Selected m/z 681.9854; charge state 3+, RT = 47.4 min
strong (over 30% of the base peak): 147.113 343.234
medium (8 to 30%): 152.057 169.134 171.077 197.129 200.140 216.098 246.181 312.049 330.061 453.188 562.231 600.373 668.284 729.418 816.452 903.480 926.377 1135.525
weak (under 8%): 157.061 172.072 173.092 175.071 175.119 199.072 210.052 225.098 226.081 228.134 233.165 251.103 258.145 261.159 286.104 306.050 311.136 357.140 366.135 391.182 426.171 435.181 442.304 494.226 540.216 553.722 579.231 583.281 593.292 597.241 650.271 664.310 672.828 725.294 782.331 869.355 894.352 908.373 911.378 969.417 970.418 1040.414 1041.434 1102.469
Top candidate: EWHSGASGGGNTSSESAVPVK
Probability correct: 99%
Modified residues: none; Theoretical neutral mass: 2042.9294 Da; Mass error: +2.4 ppm; Explained intensity: 62%; Bonds covered: 15 of 20; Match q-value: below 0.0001; Protein: MIF4G domain-containing protein (ifg-1, A0A486WX07); Residues: 864-884
Explained peaks:
y3: 343.234
y1: 147.113
y8: 816.452
int VP-28: 169.134
y9: 903.480
b3: 453.188
int VP: 197.129
y6: 600.373
y2: 246.181
y7: 729.418
b10: 926.377
b12-18(2+): 562.231
int NT: 216.098
b6: 668.284
b11: 1040.414
int SS-18: 157.061
int SAV: 258.145
b6-18: 650.271
int SS: 175.071
y4: 442.304
int HS: 225.098
b9(2+): 435.181
int GN: 172.072
b5: 597.241
b5-18: 579.231
b10-18: 908.373
b9: 869.355
b4: 540.216

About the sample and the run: Organisms in this study: Caenorhabditis elegans and Homo sapiens. Digestion protease: trypsin. Precursors were fragmented using HCD; instrument: Q Exactive HF.